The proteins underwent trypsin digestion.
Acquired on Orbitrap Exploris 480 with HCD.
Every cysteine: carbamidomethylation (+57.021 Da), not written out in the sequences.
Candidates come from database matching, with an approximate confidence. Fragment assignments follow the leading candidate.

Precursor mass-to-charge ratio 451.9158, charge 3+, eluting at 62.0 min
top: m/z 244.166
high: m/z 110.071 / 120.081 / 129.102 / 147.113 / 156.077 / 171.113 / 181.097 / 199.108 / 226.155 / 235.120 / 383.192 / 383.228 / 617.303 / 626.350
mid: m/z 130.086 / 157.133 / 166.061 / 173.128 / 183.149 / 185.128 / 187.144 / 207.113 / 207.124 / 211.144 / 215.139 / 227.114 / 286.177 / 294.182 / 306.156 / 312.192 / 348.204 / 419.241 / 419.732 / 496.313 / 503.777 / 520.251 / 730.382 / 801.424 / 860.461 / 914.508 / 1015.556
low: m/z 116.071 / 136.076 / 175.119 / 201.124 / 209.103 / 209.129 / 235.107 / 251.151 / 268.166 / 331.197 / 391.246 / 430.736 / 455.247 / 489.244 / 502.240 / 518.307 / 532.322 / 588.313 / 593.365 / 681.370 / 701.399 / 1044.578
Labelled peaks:
mz,ion
156.077,y(1) +H
227.114,y(2) +A
489.244,y(4) +YV
588.313,y(5) +V
701.399,y(6) +L
419.732,y(7)^2 +H
455.247,y(8)^2 +A
503.777,y(9)^2 +P
235.107,b(2) +FS
209.103,y(2)-18
207.113,a(2)
110.071,Imm-H
120.081,Imm-F
136.076,Imm-Y
Likeliest peptide: FSIPAHLVYVAH (very strong)
Mods: none; Calculated mass: 1352.7241 Da; Error: +1.1 ppm; Share of listed intensity explained: 20%; Backbone bonds with an ion: 9 of 11; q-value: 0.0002; Observed mass: 1352.726 Da